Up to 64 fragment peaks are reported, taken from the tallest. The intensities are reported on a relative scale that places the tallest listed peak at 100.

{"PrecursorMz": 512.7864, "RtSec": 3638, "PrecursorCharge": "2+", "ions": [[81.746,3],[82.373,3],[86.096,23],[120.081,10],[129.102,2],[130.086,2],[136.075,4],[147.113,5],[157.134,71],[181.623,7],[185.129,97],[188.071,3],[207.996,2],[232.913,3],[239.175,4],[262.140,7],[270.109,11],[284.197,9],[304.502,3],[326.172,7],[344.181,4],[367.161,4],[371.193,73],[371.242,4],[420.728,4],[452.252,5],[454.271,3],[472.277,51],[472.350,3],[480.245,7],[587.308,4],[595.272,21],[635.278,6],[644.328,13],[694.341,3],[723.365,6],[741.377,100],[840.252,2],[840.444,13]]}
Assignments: 147.113 y1 | 262.140 y2 | 472.277 y4 | 587.308 y5 | 644.328 y6 | 741.377 y7 | 371.193 y7^2+ | 840.444 y8 | 420.728 y8^2+ | 185.129 b2 | 284.197 b3 | 129.102 y1-H2O | 130.086 y1-NH3 | 454.271 y4-H2O | 723.365 y7-H2O | 157.134 a2 | 270.109 int PGD | 326.172 int DPL | 367.161 int PGDP | 480.245 int PGDPL | 595.272 int PGDPLD | 86.096 imm L/I
Peptide: AIVPGDPLDK
Assignment confidence: 0.99
PTMs: none
Precursor mass error: -1.8 ppm
Matched intensity: 88%
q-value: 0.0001
Specificity: one end was not made by the enzyme
Order not fixed by the main ion series: A1-I2, P7-L8

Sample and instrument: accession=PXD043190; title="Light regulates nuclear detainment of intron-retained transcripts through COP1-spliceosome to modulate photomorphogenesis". Taxonomy: Arabidopsis thaliana. Recorded for this sample: genotype: DCS1 overexpression (YFP tag); treatment: immunoprecipitation bait DCS1 (YFP tag). Digestion of the proteins employed trypsin. MS instrument: Orbitrap Fusion | fragmentation: HCD.